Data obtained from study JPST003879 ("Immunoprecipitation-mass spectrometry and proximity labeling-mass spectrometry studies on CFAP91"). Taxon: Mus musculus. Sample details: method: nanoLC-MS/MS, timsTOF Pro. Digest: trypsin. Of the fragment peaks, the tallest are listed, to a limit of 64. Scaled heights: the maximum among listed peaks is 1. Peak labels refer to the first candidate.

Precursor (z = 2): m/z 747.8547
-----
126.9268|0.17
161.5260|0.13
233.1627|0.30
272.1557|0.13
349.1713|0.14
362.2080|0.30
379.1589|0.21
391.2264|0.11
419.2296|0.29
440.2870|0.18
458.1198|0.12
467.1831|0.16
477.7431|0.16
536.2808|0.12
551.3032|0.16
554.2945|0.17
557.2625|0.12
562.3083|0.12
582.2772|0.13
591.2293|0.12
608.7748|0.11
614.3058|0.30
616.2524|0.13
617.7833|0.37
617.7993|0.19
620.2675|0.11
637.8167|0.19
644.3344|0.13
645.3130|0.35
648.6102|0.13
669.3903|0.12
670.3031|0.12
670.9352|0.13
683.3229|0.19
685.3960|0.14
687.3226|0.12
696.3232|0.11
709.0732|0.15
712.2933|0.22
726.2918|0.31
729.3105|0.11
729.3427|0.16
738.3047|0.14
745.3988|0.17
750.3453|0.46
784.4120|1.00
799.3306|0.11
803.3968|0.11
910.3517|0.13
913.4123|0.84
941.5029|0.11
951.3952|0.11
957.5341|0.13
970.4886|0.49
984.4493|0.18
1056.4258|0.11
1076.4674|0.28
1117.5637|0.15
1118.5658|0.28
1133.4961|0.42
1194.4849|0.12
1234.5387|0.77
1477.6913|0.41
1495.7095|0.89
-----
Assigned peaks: 233.1627 [a2+] | 362.2080 [b3+] | 419.2296 [b4+] | 608.7748 [y10-H2O++] | 617.7833 [y10++] | 645.3130 [y5-H2O+] | 750.3453 [y6+] | 913.4123 [y7+] | 1076.4674 [y8+] | 1133.4961 [y9+] | 1234.5387 [y10+]
Assignment: FLTGYYSWQSSR (90%)
Mods: none | Chemical formula: C70H95N17O20 | Intensity explained: 31% | Backbone bonds with an ion: 5 of 11 | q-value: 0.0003 | Organism: Mus musculus | Residues the ladder does not order: F1-L2, S7-R12